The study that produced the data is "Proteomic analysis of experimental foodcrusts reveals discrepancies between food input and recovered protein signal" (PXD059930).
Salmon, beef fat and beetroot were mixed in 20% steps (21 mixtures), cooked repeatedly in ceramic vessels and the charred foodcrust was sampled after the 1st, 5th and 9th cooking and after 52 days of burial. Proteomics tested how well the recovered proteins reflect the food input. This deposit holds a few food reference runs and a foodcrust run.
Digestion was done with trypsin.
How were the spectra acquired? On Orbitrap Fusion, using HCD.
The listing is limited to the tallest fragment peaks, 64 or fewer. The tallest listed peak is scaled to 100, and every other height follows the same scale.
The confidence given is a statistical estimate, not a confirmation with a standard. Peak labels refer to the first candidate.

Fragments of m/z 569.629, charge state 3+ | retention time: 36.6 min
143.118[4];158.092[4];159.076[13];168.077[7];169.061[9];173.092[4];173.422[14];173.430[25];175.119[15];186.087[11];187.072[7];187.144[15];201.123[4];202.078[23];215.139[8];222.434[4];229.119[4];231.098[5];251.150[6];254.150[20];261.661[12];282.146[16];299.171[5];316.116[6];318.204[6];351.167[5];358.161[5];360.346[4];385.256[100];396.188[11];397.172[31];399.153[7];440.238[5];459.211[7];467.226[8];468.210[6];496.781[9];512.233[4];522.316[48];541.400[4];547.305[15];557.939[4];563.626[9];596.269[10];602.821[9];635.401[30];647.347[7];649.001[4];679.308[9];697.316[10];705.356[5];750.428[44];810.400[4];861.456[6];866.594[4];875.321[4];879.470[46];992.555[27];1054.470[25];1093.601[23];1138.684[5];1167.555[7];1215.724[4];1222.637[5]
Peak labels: 175.119 is y1; 385.256 is y3; 522.316 is y4; 261.661 is y4^2; 635.401 is y5; 318.204 is y5^2; 750.428 is y6; 879.470 is y7; 440.238 is y7^2; 992.555 is y8; 496.781 is y8^2; 1093.601 is y9; 547.305 is y9^2; 1222.637 is y10; 647.347 is y11^2; 186.087 is b2; 299.171 is b3; 861.456 is y7-18; 602.821 is y10-18^2; 168.077 is b2-18; 169.061 is b2-17; 282.146 is b3-17; 396.188 is b4-18; 397.172 is b4-17; 467.226 is b5-18; 468.210 is b5-17; 596.269 is b6-18; 697.316 is b7-18; 810.400 is b8-18; 1054.470 is b10-18; 1167.555 is b11-18; 158.092 is a2; 563.626 is precursor-18^3; 159.076 is internal-DA-28; 187.072 is internal-DA; 187.144 is internal-TL-28; 201.123 is internal-ID-28; 215.139 is internal-TL; 229.119 is internal-ID; 231.098 is internal-ET; 251.150 is internal-IH; 316.116 is internal-DAE; 358.161 is internal-LED; 459.211 is internal-TLED
Candidates, best first:
1) QGIDAETLEDIHPIR (confidence 99%)
Monoisotopic mass: 1705.8635 Da; Cleavages seen: 12 of 14; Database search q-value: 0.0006; From protein: Phosphorylase b kinase regulatory subunit (phka1b, A0A1S3RGR3); Residues: 458-472; Taxon: Salmo salar; Stretches of unproven order: Q1-G2, P13-I14